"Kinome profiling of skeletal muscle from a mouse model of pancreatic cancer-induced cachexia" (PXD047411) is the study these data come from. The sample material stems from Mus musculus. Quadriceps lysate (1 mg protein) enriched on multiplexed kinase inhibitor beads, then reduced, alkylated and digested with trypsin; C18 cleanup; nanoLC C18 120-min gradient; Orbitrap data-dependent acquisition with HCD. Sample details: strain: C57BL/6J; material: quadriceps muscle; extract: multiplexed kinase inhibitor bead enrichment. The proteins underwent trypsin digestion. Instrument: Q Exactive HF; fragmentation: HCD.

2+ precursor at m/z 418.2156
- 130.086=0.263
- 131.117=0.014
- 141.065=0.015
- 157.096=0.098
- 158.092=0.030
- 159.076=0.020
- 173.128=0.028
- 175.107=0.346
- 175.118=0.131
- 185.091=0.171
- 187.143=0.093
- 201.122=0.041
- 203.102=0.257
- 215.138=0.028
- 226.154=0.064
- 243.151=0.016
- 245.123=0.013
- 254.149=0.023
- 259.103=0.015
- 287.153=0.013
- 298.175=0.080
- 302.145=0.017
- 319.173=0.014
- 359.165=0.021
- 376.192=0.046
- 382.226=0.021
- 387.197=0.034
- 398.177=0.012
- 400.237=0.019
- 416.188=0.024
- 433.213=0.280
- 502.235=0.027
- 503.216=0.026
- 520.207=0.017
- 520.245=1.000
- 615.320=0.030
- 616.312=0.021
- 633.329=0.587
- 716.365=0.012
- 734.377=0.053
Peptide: TTISGGGSR
Posterior probability: 0.99
Modifications: none
Theoretical neutral mass: 834.4195 Da
Matched intensity: 84%
Backbone bonds with an ion: 7 of 8
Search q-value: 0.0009
Protein match: Keratin, type II cytoskeletal 1 (KRT1, P04264)
Position in protein: 510-518
Species: Homo sapiens
Measured neutral mass: 834.417 Da
Specificity: one end was not made by the enzyme
Order not shown by the fragments: G7-S8
Peak annotations:
- 130.086=0.263 (none)
- 131.117=0.014 (none)
- 141.065=0.015 (none)
- 157.096=0.098 (none)
- 158.092=0.030 (y1-NH3)
- 159.076=0.020 (none)
- 173.128=0.028 (IS-CO internal)
- 175.107=0.346 (a2)
- 175.118=0.131 (y1)
- 185.091=0.171 (b2-H2O)
- 187.143=0.093 (TI-CO internal)
- 201.122=0.041 (IS internal)
- 203.102=0.257 (b2)
- 215.138=0.028 (TI internal)
- 226.154=0.064 (none)
- 243.151=0.016 (none)
- 245.123=0.013 (y2-NH3)
- 254.149=0.023 (none)
- 259.103=0.015 (SGGG internal)
- 287.153=0.013 (none)
- 298.175=0.080 (b3-H2O)
- 302.145=0.017 (y3-NH3)
- 319.173=0.014 (y3)
- 359.165=0.021 (y4-NH3)
- 376.192=0.046 (y4)
- 382.226=0.021 (none)
- 387.197=0.034 (none)
- 398.177=0.012 (none)
- 400.237=0.019 (none)
- 416.188=0.024 (y5-NH3)
- 433.213=0.280 (y5)
- 502.235=0.027 (y6-H2O)
- 503.216=0.026 (y6-NH3)
- 520.207=0.017 (none)
- 520.245=1.000 (y6)
- 615.320=0.030 (y7-H2O)
- 616.312=0.021 (none)
- 633.329=0.587 (y7)
- 716.365=0.012 (y8-H2O)
- 734.377=0.053 (y8)